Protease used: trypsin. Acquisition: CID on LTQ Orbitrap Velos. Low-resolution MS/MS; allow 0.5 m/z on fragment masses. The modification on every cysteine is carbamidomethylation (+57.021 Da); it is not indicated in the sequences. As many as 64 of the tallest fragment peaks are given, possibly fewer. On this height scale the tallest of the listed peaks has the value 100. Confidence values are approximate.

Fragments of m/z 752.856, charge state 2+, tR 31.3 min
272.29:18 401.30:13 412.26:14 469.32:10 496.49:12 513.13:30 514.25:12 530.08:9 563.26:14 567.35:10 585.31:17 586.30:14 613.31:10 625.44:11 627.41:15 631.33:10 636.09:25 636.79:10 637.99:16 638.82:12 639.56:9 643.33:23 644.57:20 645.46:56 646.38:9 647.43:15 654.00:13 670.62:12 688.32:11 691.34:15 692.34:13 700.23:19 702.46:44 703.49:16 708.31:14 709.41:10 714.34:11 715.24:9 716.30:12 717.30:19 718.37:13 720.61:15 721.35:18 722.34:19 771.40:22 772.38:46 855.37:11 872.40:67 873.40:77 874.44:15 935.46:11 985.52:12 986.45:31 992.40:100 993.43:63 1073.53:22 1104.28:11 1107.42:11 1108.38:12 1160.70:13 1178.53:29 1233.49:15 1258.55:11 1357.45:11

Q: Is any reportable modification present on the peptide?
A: No modifications to list.

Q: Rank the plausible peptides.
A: TPQADPHDLEEPR [confident]

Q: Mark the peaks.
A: 272.29 y2, 401.30 y3, 513.13 b5, 514.25 b5 M+1, 530.08 y4, 643.33 y5, 654.00 y11++, 702.46 y12++, 992.40 y8, 993.43 y8 M+1, 1107.42 y9, 1178.53 y10, 1233.49 b11